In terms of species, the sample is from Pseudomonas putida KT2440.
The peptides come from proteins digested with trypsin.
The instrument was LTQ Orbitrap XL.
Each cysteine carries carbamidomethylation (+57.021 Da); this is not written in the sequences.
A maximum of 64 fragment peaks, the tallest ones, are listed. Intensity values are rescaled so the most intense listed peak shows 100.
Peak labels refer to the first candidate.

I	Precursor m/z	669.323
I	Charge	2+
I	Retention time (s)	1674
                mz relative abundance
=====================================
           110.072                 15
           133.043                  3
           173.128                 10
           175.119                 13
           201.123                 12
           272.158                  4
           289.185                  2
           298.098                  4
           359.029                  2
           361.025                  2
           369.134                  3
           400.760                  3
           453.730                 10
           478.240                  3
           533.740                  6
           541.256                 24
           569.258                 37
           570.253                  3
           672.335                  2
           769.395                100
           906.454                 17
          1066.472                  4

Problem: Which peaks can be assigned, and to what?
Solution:
  175.119 y1 +R
  672.335 y6
  769.395 y7 +P
  906.454 y8 +H
  453.730 y8^2
  1066.472 y9 +C
  533.740 y9^2
  201.123 b2 +SL
  272.158 b3 +A
  569.258 b5 +CH
  173.128 a2
  541.256 a5
  298.098 int. CH
  369.134 int. ACH
  110.072 imm H
  133.043 imm C(cam)

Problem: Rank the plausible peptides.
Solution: SLACHPASTTHR [99%]